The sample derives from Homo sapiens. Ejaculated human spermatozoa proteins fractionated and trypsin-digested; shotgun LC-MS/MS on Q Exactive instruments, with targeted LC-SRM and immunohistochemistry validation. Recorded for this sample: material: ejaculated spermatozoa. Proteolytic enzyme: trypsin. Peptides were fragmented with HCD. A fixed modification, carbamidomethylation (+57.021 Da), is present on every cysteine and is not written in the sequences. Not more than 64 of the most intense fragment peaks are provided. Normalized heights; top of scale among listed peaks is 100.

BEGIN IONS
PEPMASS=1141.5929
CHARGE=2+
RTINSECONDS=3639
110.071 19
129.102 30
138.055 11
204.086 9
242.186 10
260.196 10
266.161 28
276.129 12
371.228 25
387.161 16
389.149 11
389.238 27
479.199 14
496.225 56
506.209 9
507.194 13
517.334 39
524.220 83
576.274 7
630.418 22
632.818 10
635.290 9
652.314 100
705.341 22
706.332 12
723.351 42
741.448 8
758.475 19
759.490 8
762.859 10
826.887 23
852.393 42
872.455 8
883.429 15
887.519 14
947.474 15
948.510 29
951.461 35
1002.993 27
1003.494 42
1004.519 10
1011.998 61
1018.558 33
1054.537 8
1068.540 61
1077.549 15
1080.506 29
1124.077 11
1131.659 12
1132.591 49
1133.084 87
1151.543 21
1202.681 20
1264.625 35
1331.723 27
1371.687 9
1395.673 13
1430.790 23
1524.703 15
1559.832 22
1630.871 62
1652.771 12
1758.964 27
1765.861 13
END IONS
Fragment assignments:
Imm-H: 110.071
y1-H2O: 129.102
y2-H2O: 242.186
y2: 260.196
int. HK: 266.161
y3-H2O: 371.228
b4: 387.161
int. MEQ: 389.149
y3: 389.238
a5: 496.225
b5-H2O: 506.209
b5-NH3: 507.194
y4: 517.334
b5: 524.220
b11(2+): 576.274
y5: 630.418
b12(2+): 632.818
b6-NH3: 635.290
b6: 652.314
b7-H2O: 705.341
b7-NH3: 706.332
b7: 723.351
y6-NH3: 741.448
y6: 758.475
b14(2+): 762.859
b15(2+): 826.887
b8: 852.393
b16(2+): 883.429
y7: 887.519
b17(2+): 947.474
y16(2+): 948.510
b9: 951.461
b18-H2O(2+): 1002.993
b18-NH3(2+): 1003.494
b18(2+): 1011.998
y8: 1018.558
b19(2+): 1068.540
b10: 1080.506
precursor-H2O(2+): 1132.591
precursor-NH3(2+): 1133.084
b11: 1151.543
y10: 1202.681
b12: 1264.625
y11: 1331.723
b13: 1395.673
y12: 1430.790
b14: 1524.703
y13: 1559.832
y14: 1630.871
b15: 1652.771
y15: 1758.964
b16: 1765.861
Peptide matches:
1. SGNQHKAEVEAIMEQLKELK (high)
Formula: C97H164N28O33S
Theoretical neutral mass: 2281.1736 Da
Share of listed intensity explained: 92%
Organism: Homo sapiens
Neutral mass: 2281.171 Da
Order taken from the database: S1-Q4